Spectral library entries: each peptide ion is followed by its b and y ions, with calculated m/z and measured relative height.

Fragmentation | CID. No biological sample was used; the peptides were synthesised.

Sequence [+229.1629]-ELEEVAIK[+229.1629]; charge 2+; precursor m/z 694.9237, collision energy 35
330.236   1 y4^2 / 359.213   53 b1 / 376.276   83 y1 / 472.297   33 b2
489.360   61 y2 / 560.397   81 y3 / 601.339   69 b3 / 659.465   64 y4
730.382   90 b4 / 788.508   56 y5 / 829.450   72 b5 / 900.488   100 b6
917.551   44 y6 / 1013.572   60 b7 / 1030.635   60 y7

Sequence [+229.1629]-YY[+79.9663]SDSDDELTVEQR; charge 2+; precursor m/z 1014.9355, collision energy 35
303.178   11 y2 / 393.234   8 b1 / 432.220   11 y3 / 531.289   8 y4
596.278   1 y10^2 / 632.336   18 y5 / 636.263   10 b2 / 653.792   1 y11^2
723.295   5 b3 / 745.420   28 y6 / 818.822   1 y13^2 / 838.322   100 b4
874.463   90 y7 / 925.354   5 b5 / 989.490   62 y8 / 1040.381   61 b6
1104.517   6 y9 / 1155.408   81 b7 / 1191.549   84 y10 / 1284.451   23 b8
1306.576   6 y11 / 1393.608   8 y12 / 1397.535   20 b9 / 1498.582   2 b10
1597.651   3 b11 / 1636.637   6 y13 / 1726.693   20 b12 / 1854.752   7 b13

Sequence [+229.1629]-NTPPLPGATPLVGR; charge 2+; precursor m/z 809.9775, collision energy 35
344.213   21 b1 / 434.256   1 y9^2 / 444.293   3 y4 / 445.261   36 b2
539.324   1 y11^2 / 541.346   9 y5 / 542.314   3 b3 / 587.851   24 y12^2
642.393   3 y6 / 713.430   3 y7 / 752.450   29 b5 / 770.452   3 y8
849.503   1 b6 / 867.505   46 y9 / 906.525   1 b7 / 977.562   4 b8
980.589   4 y10 / 1077.641   17 y11 / 1078.609   19 b9 / 1174.694   100 y12
1175.662   40 b10 / 1275.742   13 y13 / 1288.746   2 b11 / 1387.815   2 b12
1444.836   3 b13

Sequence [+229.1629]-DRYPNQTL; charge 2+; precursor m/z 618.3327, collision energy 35
233.150   8 y2 / 345.197   42 b1 / 361.208   2 y3 / 381.211   4 b4^2
438.232   17 b5^2 / 475.251   2 y4 / 501.298   32 b2 / 502.262   100 b6^2
552.785   50 b7^2 / 572.304   19 y5 / 664.362   18 b3 / 735.367   18 y6
761.414   4 b4 / 875.457   16 b5 / 891.468   48 y7 / 1003.516   13 b6
1104.564   1 b7

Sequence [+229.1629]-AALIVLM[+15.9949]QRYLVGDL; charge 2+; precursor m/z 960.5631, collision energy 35
301.207   5 b1 / 372.244   8 b2 / 485.328   8 b3 / 516.303   3 y5
598.413   15 b4 / 621.384   5 b9^2 / 661.860   5 y11^2 / 679.366   3 y6
697.481   15 b5 / 702.915   5 b10^2 / 759.457   23 b11^2 / 808.992   44 b12^2
810.565   28 b6 / 835.467   5 y7 / 837.502   15 b13^2 / 895.016   100 b14^2
1110.561   5 y9 / 1223.645   8 y10 / 1322.714   10 y11 / 1435.798   5 y12
1517.907   3 b11 / 1548.882   3 y13 / 1619.919   5 y14

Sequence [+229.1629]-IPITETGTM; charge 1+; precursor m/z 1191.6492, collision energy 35
343.254   12 b1 / 409.175   1 y4 / 440.307   3 b2 / 538.218   2 y5
553.391   19 b3 / 639.265   7 y6 / 654.439   16 b4 / 783.481   51 b5
849.402   100 y8 / 884.529   37 b6 / 941.551   27 b7 / 1042.598   60 b8

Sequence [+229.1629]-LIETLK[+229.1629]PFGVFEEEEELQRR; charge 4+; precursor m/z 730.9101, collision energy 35
230.143   12 y3^2 / 286.685   8 y4^2 / 343.254   14 b1 / 351.206   10 y5^2
406.530   4 y9^3 / 415.728   14 y6^2 / 456.338   8 b2 / 480.249   14 y7^2
544.770   14 y8^2 / 556.606   2 y13^3 / 572.363   4 y4 / 578.889   86 b6^2
585.381   16 b3 / 682.826   2 y10^2 / 686.429   14 b4 / 701.405   14 y5
745.737   6 y16^3 / 760.871   6 y12^2 / 779.420   100 y17^3 / 799.513   8 b5
830.448   2 y6 / 834.405   2 y13^2 / 852.529   14 b11^2 / 882.931   38 y14^2
917.050   62 b12^2 / 981.571   28 b13^2 / 1046.093   18 b14^2 / 1061.560   4 y15^2
1110.614   14 b15^2 / 1156.771   6 b6 / 1175.135   12 b16^2 / 1295.706   4 b18^2

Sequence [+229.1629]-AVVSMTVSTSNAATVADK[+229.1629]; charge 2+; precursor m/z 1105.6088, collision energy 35
376.276   62 y1 / 400.276   30 b2 / 491.303   15 y2 / 499.344   39 b3
562.340   40 y3 / 586.376   41 b4 / 603.830   2 y10^2 / 661.408   21 y4
717.417   30 b5 / 747.404   5 y13^2 / 762.456   33 y5 / 818.464   60 b6
833.493   39 y6 / 856.440   1 y15^2 / 904.530   27 y7 / 917.533   46 b7
1004.565   42 b8 / 1018.573   28 y8 / 1192.645   6 b10 / 1206.653   40 y10
1293.685   100 y11 / 1306.687   14 b11 / 1377.724   25 b12 / 1392.753   38 y12
1448.762   21 b13 / 1493.801   42 y13 / 1549.809   11 b14 / 1624.841   12 y14
1648.878   2 b15 / 1711.873   27 y15 / 1719.915   8 b16 / 1810.942   16 y16
1834.942   36 b17 / 1910.010   7 y17

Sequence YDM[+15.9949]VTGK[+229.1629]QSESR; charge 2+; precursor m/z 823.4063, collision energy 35
262.151   9 y2 / 426.133   1 b3 / 478.226   2 y4 / 482.275   1 y6^2
510.785   6 y7^2 / 520.768   1 b7^2 / 525.201   1 b4 / 561.309   6 y8^2
584.797   1 b8^2 / 606.284   4 y5 / 610.843   6 y9^2 / 684.361   100 y10^2
692.834   1 b10^2 / 741.875   4 y11^2 / 963.542   1 y6 / 1020.564   5 y7
1040.528   2 b7 / 1121.611   5 y8 / 1220.680   1 y9 / 1384.662   9 b10

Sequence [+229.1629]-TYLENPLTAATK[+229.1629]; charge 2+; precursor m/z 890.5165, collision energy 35
331.218   13 b1 / 376.276   21 y1 / 477.323   26 y2 / 494.281   31 b2
548.361   31 y3 / 607.365   33 b3 / 619.398   27 y4 / 720.445   31 y5
736.408   72 b4 / 833.529   19 y6 / 850.451   92 b5 / 930.582   100 y7
947.504   10 b6 / 1044.625   52 y8 / 1060.588   18 b7 / 1161.635   13 b8
1173.668   27 y9 / 1232.672   7 b9 / 1286.752   17 y10 / 1303.710   12 b10
1404.757   7 b11 / 1449.815   12 y11

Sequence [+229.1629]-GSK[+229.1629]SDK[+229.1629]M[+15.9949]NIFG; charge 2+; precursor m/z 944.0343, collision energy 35
467.274   2 b5^2 / 645.903   19 b6^2 / 719.421   7 b7^2 / 731.482   7 b3
757.426   4 y9^2 / 776.442   37 b8^2 / 800.942   72 y10^2 / 818.514   32 b4
832.984   100 b9^2 / 906.518   49 b10^2 / 933.541   61 b5 / 954.528   22 y6
1069.555   2 y7 / 1156.587   3 y8 / 1290.798   2 b6 / 1664.961   6 b9